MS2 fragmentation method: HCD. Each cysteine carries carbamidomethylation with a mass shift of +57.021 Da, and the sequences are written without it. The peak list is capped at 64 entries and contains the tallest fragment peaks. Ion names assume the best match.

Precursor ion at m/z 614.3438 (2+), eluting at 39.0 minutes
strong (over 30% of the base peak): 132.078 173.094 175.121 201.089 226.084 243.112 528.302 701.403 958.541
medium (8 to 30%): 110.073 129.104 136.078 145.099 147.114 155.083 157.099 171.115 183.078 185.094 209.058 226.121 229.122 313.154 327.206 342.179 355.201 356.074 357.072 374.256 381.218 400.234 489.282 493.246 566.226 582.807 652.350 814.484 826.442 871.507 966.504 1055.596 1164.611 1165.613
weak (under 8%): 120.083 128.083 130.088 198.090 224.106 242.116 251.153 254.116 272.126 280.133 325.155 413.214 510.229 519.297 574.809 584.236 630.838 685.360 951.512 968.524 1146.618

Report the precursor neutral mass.
1226.673 Da, i.e. (m/z − 1.00728) × 2.

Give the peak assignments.
145.099 = a2, 155.083 = b2-H2O, 173.094 = b2, 175.121 = y1, 224.106 = int PSG-H2O, 242.116 = int PSG, 313.154 = int APSG, 355.201 = int PSGL, 400.234 = y3, 519.297 = y10-H2O++, 528.302 = y10++, 701.403 = y6, 814.484 = y7, 871.507 = y8, 958.541 = y9, 1055.596 = y10

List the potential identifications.
#1 TAPSGLSTLPQR - 99%

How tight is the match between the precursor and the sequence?
The m/z calculates to 614.3382, so the error is +9.1 ppm.

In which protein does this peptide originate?
Aurora kinase B (AURKB, Q96GD4), residues 16 to 27.

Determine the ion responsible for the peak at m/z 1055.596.
What appears at m/z 1055.596 is y10, namely the last 10 residues (PSGLSTLPQR), charge 1+.